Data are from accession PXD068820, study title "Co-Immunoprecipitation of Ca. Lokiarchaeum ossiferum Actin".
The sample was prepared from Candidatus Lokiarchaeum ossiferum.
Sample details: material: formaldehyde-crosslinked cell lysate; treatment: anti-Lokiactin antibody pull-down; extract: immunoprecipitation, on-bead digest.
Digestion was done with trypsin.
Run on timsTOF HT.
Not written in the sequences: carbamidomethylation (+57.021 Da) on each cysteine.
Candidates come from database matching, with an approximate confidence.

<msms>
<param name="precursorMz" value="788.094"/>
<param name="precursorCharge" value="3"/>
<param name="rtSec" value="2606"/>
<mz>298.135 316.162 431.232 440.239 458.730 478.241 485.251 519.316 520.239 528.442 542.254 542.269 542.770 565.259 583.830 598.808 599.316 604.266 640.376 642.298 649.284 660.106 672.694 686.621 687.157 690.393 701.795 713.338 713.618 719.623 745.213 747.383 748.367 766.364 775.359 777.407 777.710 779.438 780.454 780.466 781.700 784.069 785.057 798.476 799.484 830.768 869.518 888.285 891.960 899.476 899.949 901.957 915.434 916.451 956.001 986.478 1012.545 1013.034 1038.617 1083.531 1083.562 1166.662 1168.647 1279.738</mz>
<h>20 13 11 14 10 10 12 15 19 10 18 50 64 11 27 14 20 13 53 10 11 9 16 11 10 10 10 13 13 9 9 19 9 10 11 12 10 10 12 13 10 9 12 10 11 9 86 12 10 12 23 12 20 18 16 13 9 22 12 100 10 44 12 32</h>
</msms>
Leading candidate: RIIVATGSAPAEIPAFNVDHQR
Confidence: high
Elemental formula: C104H168N32O31; Cleavages seen: 8 of 21; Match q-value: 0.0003; Protein: Dihydrolipoyl dehydrogenase (NEF87_001197, A0ABY6HN38); Location: 149-170; Protein's organism: Candidatus Lokiarchaeum; Measured neutral mass: 2361.260 Da; Stretches of unproven order: R1-S8, P10-A11, F16-D19, H20-R22
What each peak is: y3 440.239, y7 915.434, y8 986.478, y9 1083.531, y9++ 542.269, y10++ 598.808, y13++ 747.383, b8 798.476, b9 869.518, b11++ 519.316, b12 1166.662, b12++ 583.830, b13 1279.738, b13++ 640.376, b8-H2O 780.466, y9++ isotope 542.770